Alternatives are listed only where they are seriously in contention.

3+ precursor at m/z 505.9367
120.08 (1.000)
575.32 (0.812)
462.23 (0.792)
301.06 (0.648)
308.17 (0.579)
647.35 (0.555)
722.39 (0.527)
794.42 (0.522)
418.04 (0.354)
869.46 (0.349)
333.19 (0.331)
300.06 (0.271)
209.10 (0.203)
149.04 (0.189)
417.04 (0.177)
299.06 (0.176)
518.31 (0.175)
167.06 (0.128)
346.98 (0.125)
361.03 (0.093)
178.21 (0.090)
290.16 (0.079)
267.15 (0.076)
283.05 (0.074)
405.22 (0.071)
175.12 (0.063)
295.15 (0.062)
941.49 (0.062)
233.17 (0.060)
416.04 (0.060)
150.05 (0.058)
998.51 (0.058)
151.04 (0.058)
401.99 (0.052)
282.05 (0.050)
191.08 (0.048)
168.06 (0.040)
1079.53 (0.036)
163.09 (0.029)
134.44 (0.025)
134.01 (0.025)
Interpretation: HAVPIEFFLEGTR
ID confidence: 99%
Chemical formula: C71H106N18O19
Theoretical neutral mass: 1514.7882 Da
Mass error: +0.1 ppm
Backbone bonds with an ion: 10 of 12
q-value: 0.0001
Protein: Dihydroxyacetone phosphate acyltransferase (LOC113499078, A0A7E5W3X0)
Protein positions: 208-220
Order not shown by the fragments: H1-A2, G11-T12
Peak identities:
175.12,y1
333.19,y3
462.23,y4
575.32,y5
722.39,y6
869.46,y7
209.10,b2
308.17,b3
405.22,b4
518.31,b5
647.35,b6
794.42,b7
941.49,b8
290.16,b3-H2O
267.15,int(FF-CO)
295.15,int(FF)
120.08,Imm-F

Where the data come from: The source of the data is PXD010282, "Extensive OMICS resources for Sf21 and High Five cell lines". The study covers Spodoptera frugiperda and Trichoplusia ni. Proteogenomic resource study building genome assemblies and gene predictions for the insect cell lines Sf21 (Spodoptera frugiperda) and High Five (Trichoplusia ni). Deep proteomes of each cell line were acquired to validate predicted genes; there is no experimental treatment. Conditions of this sample: strain: High Five; material: cells; extract: tryptic peptides, high pH reversed-phase prefractionated; method: MaxQuant Andromeda peak list, HCD FTMS. Digestion: trypsin. Multiply charged fragments may be listed at their singly charged m/z, since the data were charge-deconvoluted.